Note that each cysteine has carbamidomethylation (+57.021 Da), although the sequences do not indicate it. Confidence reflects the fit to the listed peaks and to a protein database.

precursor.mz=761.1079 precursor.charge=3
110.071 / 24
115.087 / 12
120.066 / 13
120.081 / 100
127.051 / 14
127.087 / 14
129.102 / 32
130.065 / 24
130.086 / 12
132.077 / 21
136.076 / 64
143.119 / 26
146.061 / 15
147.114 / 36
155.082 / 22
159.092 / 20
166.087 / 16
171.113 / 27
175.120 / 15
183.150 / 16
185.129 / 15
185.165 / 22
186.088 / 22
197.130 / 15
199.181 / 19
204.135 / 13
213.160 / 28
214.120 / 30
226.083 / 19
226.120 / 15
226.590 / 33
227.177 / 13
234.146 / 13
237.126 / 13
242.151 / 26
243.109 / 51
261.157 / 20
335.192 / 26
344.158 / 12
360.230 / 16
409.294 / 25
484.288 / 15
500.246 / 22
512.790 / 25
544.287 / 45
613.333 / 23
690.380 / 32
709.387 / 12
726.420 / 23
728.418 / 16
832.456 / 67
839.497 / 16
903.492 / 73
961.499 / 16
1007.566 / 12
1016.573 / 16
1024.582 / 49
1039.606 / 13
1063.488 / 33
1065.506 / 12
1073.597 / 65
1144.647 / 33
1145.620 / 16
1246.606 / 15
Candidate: NQTGVIIIGAGLAGLAAANQLTSK
Certainty: 0.99
Alternative assignments: none
Intensity explained: 46%
Bond coverage: 16 of 23
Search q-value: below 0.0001
Precursor neutral mass: 2280.302 Da
Residues the ladder does not order: N1-Q2, G4-V5, G9-G11, N19-L21
Fragment ions: y1-H2O 129.102, y1-NH3 130.086, y1 147.114, y3-H2O^2 159.092, int. GAG 186.088, int. AAA 214.120, b2-NH3 226.083, y2 234.146, int. IGA 242.151, b2 243.109, y3 335.192, b3 344.158, b5 500.246, b6 613.333, y6 690.380, b7-NH3 709.387, b7 726.420, y8 832.456, b8 839.497, y9 903.492, b11-NH3 1007.566, y10 1016.573, b11 1024.582, y11 1073.597, y12 1144.647

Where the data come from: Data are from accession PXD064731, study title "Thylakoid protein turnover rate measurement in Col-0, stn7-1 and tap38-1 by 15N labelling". Species sampled: Arabidopsis thaliana. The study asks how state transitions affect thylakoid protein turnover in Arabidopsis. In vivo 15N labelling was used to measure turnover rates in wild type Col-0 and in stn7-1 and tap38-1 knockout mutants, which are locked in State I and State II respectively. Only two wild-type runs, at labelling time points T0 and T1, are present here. Sample details: strain: Col-0; genotype: wild type; treatment: 15N metabolic labelling. Protease for the digest: trypsin. Setup: Orbitrap Exploris 240, HCD.